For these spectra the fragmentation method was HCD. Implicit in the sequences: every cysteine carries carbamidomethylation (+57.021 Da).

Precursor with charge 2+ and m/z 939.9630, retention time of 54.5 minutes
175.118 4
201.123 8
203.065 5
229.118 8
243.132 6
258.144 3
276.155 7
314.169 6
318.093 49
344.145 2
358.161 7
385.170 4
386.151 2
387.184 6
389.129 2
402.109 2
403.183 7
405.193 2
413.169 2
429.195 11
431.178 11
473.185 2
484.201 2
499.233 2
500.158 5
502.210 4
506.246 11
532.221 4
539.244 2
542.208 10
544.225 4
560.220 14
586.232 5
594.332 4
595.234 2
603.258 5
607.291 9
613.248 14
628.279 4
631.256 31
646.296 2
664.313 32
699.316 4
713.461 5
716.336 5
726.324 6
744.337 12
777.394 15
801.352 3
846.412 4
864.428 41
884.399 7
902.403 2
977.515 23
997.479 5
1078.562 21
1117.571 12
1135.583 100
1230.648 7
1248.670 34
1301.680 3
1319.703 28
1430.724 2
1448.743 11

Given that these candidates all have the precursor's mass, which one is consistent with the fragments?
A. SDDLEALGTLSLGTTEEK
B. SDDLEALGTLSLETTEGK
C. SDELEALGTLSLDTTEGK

A fits best. The b and y ion matches total 21 for A, 17 for B and 1 for C.

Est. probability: 0.99
Fragment annotation: [(201.123, "int LS"), (203.065, "b2"), (229.118, "int DL"), (243.132, "int LE"), (258.144, "y2-H2O"), (276.155, "y2"), (314.169, "int LEA"), (318.093, "b3"), (344.145, "int DDL"), (358.161, "int DLE"), (387.184, "y3-H2O"), (403.183, "a4"), (405.193, "y3"), (413.169, "b4-H2O"), (429.195, "int DLEA"), (431.178, "b4"), (473.185, "int DDLE"), (506.246, "y4"), (532.221, "a5"), (542.208, "b5-H2O"), (560.220, "b5"), (603.258, "a6"), (607.291, "y5"), (613.248, "b6-H2O"), (631.256, "b6"), (646.296, "y6-H2O"), (664.313, "y6"), (726.324, "b7-H2O"), (744.337, "b7"), (777.394, "y7"), (801.352, "b8"), (846.412, "y8-H2O"), (864.428, "y8"), (884.399, "b9-H2O"), (902.403, "b9"), (977.515, "y9"), (997.479, "b10-H2O"), (1078.562, "y10"), (1117.571, "y11-H2O"), (1135.583, "y11"), (1230.648, "y12-H2O"), (1248.670, "y12"), (1301.680, "y13-H2O"), (1319.703, "y13"), (1430.724, "y14-H2O"), (1448.743, "y14")]